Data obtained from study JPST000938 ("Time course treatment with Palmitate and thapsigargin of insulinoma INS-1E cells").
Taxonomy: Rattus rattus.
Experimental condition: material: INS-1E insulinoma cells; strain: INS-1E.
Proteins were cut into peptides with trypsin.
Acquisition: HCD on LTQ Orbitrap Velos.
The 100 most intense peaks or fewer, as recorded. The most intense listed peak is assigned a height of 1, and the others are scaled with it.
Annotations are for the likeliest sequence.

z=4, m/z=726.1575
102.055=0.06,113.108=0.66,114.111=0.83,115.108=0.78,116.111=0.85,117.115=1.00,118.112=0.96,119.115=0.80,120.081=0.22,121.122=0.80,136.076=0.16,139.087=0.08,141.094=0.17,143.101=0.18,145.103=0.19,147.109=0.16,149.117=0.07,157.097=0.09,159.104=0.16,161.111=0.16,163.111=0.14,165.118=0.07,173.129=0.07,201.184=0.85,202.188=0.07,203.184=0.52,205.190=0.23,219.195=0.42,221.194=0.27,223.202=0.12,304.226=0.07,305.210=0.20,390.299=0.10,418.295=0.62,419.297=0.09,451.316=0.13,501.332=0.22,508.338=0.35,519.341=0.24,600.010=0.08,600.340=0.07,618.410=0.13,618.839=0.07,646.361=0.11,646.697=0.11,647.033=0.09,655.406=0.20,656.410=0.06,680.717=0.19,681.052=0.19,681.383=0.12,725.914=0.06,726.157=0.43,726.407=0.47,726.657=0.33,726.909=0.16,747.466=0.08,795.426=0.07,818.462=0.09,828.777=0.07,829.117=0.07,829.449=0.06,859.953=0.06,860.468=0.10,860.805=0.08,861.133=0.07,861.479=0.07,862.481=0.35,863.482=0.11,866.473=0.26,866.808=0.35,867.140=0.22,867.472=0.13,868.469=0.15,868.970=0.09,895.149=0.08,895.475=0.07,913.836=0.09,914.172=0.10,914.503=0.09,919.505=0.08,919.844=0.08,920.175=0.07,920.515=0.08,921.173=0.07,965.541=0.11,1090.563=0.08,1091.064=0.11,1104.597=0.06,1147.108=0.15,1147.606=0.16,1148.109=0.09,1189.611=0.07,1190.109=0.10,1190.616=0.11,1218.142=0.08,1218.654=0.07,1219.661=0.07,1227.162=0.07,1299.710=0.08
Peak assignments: 451.316: y1; 508.338: y2; 655.406: y3; 818.462: y4; 965.541: y5; 618.839: y7++; 600.010: y9+++; 680.717: y11+++; 828.777: y15+++; 418.295: b1; 519.341: b2; 618.410: b3; 747.466: b4; 862.481: b5; 1104.597: b7; 646.361: b11+++; 501.332: b2-H2O; 390.299: a1; 726.157: parent++++; 102.055: Imm-E; 136.076: Imm-Y; 305.210: intact tag; 113.108: reporter; 114.111: reporter; 115.108: reporter; 116.111: reporter; 117.115: reporter; 118.112: reporter; 119.115: reporter; 121.122: reporter; 419.297: b1 iso1; 600.340: y9+++ iso1; 646.697: b11+++ iso1; 647.033: b11+++ iso2; 656.410: y3 iso1; 681.052: y11+++ iso1; 681.383: y11+++ iso2; 726.407: parent++++ iso1; 726.657: parent++++ iso2; 726.909: parent++++ iso3; 829.117: y15+++ iso1; 829.449: y15+++ iso2; 863.482: b5 iso1
Candidate: (itraq8)-LTVEDLEK(itraq8)ERDFYFGK(itraq8) (confidence 99%)
Mods: an iTRAQ 8-plex tag on the N-terminus, an iTRAQ 8-plex tag on K8 and an iTRAQ 8-plex tag on K16
Molecular formula: C112[13C]21H209N30[15N]3O38
Monoisotopic mass: 2900.6052 Da
Mass error: -1.5 ppm
Bonds covered: 12 of 15
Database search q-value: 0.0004
Protein: Microtubule-associated protein RP/EB family member 1 (Mapre1, Q66HR2)
Residues: 205-220